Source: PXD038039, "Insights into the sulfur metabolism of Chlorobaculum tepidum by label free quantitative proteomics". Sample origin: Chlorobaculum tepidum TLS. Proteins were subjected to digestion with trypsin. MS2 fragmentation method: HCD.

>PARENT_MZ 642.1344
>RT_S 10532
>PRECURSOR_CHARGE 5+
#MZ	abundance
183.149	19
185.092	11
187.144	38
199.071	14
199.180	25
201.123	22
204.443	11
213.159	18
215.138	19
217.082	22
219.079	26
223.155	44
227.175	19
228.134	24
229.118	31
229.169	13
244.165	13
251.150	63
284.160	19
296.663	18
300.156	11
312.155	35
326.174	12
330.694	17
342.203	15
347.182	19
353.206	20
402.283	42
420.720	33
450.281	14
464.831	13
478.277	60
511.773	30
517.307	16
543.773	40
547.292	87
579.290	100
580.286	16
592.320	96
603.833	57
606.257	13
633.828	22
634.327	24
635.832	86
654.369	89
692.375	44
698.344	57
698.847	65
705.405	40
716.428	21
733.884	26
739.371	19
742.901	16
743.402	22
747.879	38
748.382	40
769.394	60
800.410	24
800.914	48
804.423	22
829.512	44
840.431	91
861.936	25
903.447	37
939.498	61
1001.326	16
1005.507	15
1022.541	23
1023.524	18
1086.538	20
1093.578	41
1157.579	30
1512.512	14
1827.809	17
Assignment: HINLNLGSSSKDEVIDTLIAM(+15.99)VADHDKVR (very high)
PTMs: oxidation on M21
Backbone bonds with an ion: 20 of 28
Organism: Chlorobaculum tepidum
Observed mass: 3205.636 Da
Order taken from the database: H1-I2, N3-L4, G7-S10, K11-D12, K27-R29
Peak annotations: 187.144 -> int. TL-28, 199.071 -> int. DT-18, 199.180 -> int. LI-28, 201.123 -> int. EV-28, 213.159 -> int. VI, 215.138 -> int. TL, 217.082 -> int. DT, 219.079 -> int. AM(+15.99), 223.155 -> a2, 227.175 -> int. LI, 228.134 -> int. IN, 229.118 -> int. EV, 251.150 -> b2, 296.663 -> b5(2+), 342.203 -> int. EVI, 347.182 -> b3-18, 353.206 -> b6(2+), 402.283 -> y3, 420.720 -> y7(2+), 450.281 -> a4, 478.277 -> b4, 511.773 -> y9-64(2+), 517.307 -> y4, 543.773 -> y9(2+), 547.292 -> y10-64(2+), 579.290 -> y10(2+), 592.320 -> b5, 603.833 -> y11-64(2+), 633.828 -> b12(2+), 634.327 -> b12(2+) M+1, 635.832 -> y11(2+), 654.369 -> y5, 692.375 -> y12(2+), 698.344 -> b13(2+), 698.847 -> b13(2+) M+1, 705.405 -> b6, 733.884 -> y13-18(2+), 739.371 -> b14-17(2+), 742.901 -> y13(2+), 743.402 -> y13(2+) M+1, 747.879 -> b14(2+), 748.382 -> b14(2+) M+1, 769.394 -> y6, 800.410 -> y14(2+), 804.423 -> b15(2+), 840.431 -> y7, 861.936 -> b16(2+), 903.447 -> b17-18(2+), 939.498 -> y8, 1005.507 -> b10-18, 1022.541 -> y9-64, 1023.524 -> b10, 1086.538 -> y9, 1093.578 -> y10-64, 1157.579 -> y10